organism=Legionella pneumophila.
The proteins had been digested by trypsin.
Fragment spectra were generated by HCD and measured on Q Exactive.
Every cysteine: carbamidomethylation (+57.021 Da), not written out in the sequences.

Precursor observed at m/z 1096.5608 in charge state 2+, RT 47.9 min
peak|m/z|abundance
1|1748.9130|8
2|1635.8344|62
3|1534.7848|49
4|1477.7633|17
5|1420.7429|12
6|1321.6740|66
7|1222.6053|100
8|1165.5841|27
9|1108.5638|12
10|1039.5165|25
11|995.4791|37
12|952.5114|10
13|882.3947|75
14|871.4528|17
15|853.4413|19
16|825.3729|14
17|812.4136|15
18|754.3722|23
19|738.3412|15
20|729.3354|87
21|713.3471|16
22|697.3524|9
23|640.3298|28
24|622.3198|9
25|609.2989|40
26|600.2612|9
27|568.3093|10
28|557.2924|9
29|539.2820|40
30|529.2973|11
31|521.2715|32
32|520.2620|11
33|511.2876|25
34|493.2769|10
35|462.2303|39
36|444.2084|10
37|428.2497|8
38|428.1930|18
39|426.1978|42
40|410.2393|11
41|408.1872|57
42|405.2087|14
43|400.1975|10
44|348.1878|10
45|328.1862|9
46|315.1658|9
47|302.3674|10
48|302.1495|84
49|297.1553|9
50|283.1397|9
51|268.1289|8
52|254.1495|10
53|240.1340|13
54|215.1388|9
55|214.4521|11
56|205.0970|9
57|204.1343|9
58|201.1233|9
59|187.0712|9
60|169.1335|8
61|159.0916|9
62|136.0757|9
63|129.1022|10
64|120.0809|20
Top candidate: EGVGTITGGVVGGLLGSQ(+0.98)FGGGSGK
Certainty: very high, 99%
PTMs: deamidation on Q18 | Formula: C94H154N26O34 | Calculated monoisotopic mass: 2191.1121 Da | Share of listed intensity explained: 62% | Bonds covered: 19 of 24 | Observed mass: 2191.107 Da | Order taken from the database: E1-G2, V3-T5, G22-S23, G24-K25
Fragment ions: 204.13 [y2]; 348.19 [y4]; 405.21 [y5]; 462.23 [y6]; 609.30 [y7]; 738.34 [y8]; 825.37 [y9]; 882.39 [y10]; 995.48 [y11]; 1108.56 [y12]; 1165.58 [y13]; 1222.61 [y14]; 1321.67 [y15]; 1420.74 [y16]; 1477.76 [y17]; 1534.78 [y18]; 1635.83 [y19]; 1748.91 [y20]; 187.07 [b2]; 444.21 [b5]; 557.29 [b6]; 871.45 [b10]; 129.10 [y1-H2O]; 268.13 [b3-H2O]; 426.20 [b5-H2O]; 539.28 [b6-H2O]; 640.33 [b7-H2O]; 697.35 [b8-H2O]; 754.37 [b9-H2O]; 853.44 [b10-H2O]; 952.51 [b11-H2O]; 529.30 [a6]; 205.10 [internal FG]; 215.14 [internal TI]; 315.17 [internal GVGT]; 120.08 [imm F]